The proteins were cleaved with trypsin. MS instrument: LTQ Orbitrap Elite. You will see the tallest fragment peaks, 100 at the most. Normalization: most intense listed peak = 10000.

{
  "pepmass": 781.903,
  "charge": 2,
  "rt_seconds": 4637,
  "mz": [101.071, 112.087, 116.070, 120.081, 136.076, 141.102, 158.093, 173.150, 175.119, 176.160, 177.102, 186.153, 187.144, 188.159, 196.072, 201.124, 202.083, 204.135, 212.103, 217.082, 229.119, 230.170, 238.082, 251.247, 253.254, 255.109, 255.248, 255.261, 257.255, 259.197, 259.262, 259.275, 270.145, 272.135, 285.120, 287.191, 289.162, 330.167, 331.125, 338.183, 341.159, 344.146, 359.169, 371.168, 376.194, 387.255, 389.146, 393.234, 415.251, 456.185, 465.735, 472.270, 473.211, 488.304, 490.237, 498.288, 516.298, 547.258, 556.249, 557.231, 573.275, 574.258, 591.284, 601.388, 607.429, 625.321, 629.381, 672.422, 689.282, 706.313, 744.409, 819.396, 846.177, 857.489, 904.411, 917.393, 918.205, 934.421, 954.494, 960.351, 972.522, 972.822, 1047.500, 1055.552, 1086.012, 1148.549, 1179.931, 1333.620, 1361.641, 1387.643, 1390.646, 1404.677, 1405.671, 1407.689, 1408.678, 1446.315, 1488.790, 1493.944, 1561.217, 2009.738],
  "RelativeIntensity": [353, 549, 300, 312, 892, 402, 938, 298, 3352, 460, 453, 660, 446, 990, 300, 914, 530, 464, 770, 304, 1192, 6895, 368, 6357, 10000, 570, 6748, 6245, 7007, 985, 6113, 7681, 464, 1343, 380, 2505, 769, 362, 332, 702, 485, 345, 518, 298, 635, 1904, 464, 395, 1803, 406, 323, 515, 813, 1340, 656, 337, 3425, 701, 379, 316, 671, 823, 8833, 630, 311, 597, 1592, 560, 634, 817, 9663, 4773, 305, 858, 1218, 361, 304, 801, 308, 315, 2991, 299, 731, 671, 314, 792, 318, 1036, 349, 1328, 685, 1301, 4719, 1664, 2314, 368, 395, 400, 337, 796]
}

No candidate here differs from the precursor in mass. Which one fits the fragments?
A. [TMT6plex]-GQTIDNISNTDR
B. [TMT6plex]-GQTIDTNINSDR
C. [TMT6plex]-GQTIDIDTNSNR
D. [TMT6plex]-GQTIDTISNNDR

C
b and y ion matches: 10 for A, 10 for B, 17 for C and 10 for D.

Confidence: near certain
Ion assignments:
| m/z | ion |
|---|---|
| 101.071 | Imm-Q |
| 112.087 | Imm-R-NH3 |
| 158.093 | y1-NH3 |
| 175.119 | y1 |
| 230.170 | cleaved tag |
| 259.197 | a1 |
| 272.135 | y2-NH3 |
| 287.191 | b1 |
| 289.162 | y2 |
| 330.167 | internal TID |
| 331.125 | internal DTN |
| 344.146 | internal DID |
| 359.169 | y3-NH3 |
| 376.194 | y3 |
| 387.255 | a2 |
| 415.251 | b2 |
| 473.211 | y4-NH3 |
| 488.304 | a3 |
| 490.237 | y4 |
| 498.288 | b3-H2O |
| 516.298 | b3 |
| 573.275 | y5-H2O |
| 574.258 | y5-NH3 |
| 591.284 | y5 |
| 601.388 | a4 |
| 629.381 | b4 |
| 689.282 | y6-NH3 |
| 706.313 | y6 |
| 744.409 | b5 |
| 819.396 | y7 |
| 857.489 | b6 |
| 917.393 | y8-NH3 |
| 934.421 | y8 |
| 972.522 | b7 |
| 1047.500 | y9 |
| 1055.552 | b8-H2O |
| 1148.549 | y10 |